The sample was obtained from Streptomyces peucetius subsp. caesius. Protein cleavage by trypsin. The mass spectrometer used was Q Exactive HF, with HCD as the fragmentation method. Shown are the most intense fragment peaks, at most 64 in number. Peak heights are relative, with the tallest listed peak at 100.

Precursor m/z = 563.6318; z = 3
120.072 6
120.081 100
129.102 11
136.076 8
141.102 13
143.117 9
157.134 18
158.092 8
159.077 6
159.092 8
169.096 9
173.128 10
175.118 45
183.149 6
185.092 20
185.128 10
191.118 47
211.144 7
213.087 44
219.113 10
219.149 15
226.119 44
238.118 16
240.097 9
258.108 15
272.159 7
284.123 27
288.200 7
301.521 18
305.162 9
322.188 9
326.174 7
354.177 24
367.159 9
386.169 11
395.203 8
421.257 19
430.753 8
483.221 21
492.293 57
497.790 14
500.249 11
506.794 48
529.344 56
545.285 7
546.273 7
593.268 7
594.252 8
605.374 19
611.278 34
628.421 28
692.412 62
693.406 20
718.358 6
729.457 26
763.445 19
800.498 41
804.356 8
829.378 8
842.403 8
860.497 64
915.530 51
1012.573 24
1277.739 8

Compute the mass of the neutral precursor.
(m/z − 1.00728) × 3 = 1687.874 Da.

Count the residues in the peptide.
15 residues.

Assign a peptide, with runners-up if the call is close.
AFPQQEQPASIAVFR (confidence 0.99)

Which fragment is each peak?
m/z 120.081: imm(F)
m/z 158.092: y1-NH3
m/z 175.118: y1
m/z 191.118: a2
m/z 219.113: b2
m/z 272.159: internal-ASI
m/z 305.162: y2-NH3
m/z 322.188: y2
m/z 354.177: internal-PQQ
m/z 386.169: internal-QQE
m/z 421.257: y3
m/z 430.753: y8²⁺
m/z 483.221: internal-PQQE
m/z 492.293: y4
m/z 605.374: y5
m/z 611.278: internal-PQQEQ
m/z 692.412: y6
m/z 763.445: y7
m/z 829.378: b7
m/z 860.497: y8

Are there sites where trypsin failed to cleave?
Missed sites: 0.

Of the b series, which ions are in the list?
b2 and b7.